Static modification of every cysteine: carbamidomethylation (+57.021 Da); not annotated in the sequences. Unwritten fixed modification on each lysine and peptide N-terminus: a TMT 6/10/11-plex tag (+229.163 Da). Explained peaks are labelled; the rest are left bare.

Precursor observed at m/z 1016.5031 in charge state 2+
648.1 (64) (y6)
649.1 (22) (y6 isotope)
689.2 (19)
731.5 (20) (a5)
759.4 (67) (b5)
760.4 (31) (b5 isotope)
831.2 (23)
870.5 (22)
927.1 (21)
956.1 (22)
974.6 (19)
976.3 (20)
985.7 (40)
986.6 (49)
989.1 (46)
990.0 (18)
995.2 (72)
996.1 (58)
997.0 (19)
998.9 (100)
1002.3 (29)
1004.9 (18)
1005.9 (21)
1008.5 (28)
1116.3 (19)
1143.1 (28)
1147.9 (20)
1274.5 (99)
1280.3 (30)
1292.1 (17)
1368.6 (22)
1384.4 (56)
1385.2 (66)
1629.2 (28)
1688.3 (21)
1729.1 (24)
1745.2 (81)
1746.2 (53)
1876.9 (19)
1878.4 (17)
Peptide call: DNQTAPQTLADMGGDLR
How sure: 90%
Elemental formula: C80[13C]4H139N24[15N]O31S | Matched intensity: 14% | Bond coverage: 2 of 16 | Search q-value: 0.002 | Organism: Mus musculus | Measured neutral mass: 2030.992 Da | Order not shown by the fragments: D1-A5, P6-D11, M12-R17

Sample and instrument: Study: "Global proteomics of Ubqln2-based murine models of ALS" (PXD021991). Species listed for the study: Homo sapiens and Mus musculus. Recorded for this sample: material: hippocampus; tmt channels: Ubqln2 knockout and wild type littermates mixed; method: TMT10-plex SPS-MS3, Orbitrap Fusion; fraction: 7. The digestion used trypsin. MS/MS fragmentation: CID. The fragment scans are low resolution (about ±0.5 m/z).